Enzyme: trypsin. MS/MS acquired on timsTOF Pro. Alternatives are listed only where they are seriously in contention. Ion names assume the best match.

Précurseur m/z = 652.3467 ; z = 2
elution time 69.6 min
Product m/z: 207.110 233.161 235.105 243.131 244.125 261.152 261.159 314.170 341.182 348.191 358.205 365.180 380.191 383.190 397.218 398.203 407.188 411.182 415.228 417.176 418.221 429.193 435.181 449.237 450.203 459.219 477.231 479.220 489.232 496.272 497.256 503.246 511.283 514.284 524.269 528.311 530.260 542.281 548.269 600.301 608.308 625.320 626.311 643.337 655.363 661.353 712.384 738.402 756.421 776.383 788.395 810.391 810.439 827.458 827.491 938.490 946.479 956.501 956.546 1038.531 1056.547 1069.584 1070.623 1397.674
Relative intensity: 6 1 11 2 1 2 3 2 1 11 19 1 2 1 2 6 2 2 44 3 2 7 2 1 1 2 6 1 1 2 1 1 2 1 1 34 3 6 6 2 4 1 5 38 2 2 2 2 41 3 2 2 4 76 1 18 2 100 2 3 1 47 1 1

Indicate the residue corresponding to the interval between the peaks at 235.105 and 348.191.
They sit 113.086 apart, and that matches leucine or isoleucine (L/I) (residue mass 113.084).

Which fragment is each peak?
358.21 [y3] | 415.23 [y4] | 528.31 [y5] | 643.34 [y6] | 756.42 [y7] | 827.46 [y8] | 956.50 [y9] | 1069.58 [y10] | 235.11 [b2] | 348.19 [b3] | 477.23 [b4] | 548.27 [b5] | 661.35 [b6] | 776.38 [b7] | 946.48 [b9] | 244.13 [y2-NH3] | 341.18 [y3-NH3] | 397.22 [y4-H2O] | 398.20 [y4-NH3] | 511.28 [y5-NH3] | 626.31 [y6-NH3] | 810.44 [y8-NH3] | 938.49 [y9-H2O] | 459.22 [b4-H2O] | 530.26 [b5-H2O] | 207.11 [a2] | 449.24 [a4] | 243.13 [int(IE)] | 261.16 [int(FI)] | 314.17 [int(IEA)] | 383.19 [int(DIGP)] | 429.19 [int(EALD)]

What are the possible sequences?
SFIEALDIGPNK
P(correct): 99%

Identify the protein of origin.
VWFA domain-containing protein (A0A8C9XHF1, Sander lucioperca), residues 59 to 70.